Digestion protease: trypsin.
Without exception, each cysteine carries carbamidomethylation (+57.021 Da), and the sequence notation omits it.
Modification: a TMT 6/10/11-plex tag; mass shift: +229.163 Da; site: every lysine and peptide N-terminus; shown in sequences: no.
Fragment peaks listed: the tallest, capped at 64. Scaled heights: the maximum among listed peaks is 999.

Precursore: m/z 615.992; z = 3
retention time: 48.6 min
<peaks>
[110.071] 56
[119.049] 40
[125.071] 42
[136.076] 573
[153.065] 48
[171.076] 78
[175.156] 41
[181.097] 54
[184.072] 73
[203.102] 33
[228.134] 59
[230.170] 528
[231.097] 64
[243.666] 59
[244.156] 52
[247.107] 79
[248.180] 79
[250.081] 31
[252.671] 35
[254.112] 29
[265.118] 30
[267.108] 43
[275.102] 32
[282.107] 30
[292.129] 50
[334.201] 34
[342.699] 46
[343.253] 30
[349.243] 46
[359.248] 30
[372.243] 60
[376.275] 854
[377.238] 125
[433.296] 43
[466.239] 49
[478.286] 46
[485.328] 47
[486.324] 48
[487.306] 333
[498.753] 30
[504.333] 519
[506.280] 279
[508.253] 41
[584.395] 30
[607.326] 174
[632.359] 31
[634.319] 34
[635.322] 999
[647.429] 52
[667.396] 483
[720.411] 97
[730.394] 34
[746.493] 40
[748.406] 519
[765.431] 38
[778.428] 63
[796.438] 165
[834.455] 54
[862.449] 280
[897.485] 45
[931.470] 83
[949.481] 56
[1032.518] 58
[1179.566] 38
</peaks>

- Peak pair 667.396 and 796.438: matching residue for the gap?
  The distance between the peaks is 129.042, which fits the residue mass of glutamate (E), 129.043.

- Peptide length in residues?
  Residue count: 11.

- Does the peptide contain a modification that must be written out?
  No reportable modification.

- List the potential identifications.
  {"FEELNSTEYQK": "confident"}

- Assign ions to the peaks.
  635.32 is b3 | 376.28 is y1 | 136.08 is immonium Y | 230.17 is intact tag | 504.33 is y2 | 748.41 is b4 | 667.40 is y3 | 487.31 is y2-NH3 | 862.45 is b5 | 506.28 is b2 | 607.33 is a3 | 796.44 is y4 | 377.24 is b1 | 720.41 is a4 | 931.47 is b6-H2O | 231.10 is internal TE | 778.43 is y4-H2O | 228.13 is internal LN | 1032.52 is b7-H2O | 949.48 is b6 | 834.46 is a5 | 244.16 is y2-NH3++ | 292.13 is internal YQ | 486.32 is y2-H2O | 478.29 is a2 | 349.24 is a1 | 897.49 is y5 | 1179.57 is b8 | 252.67 is y2++ | 730.39 is b4-H2O | 334.20 is y3++ | 203.10 is internal TE-CO | 359.25 is y1-NH3

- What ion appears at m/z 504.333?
  m/z 504.333 is labelled y2, which refers to the last 2 residues (QK), charge 1+.

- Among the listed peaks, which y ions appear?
  y1, y2, y3, y4 and y5.

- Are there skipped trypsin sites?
  Missed cleavages: none.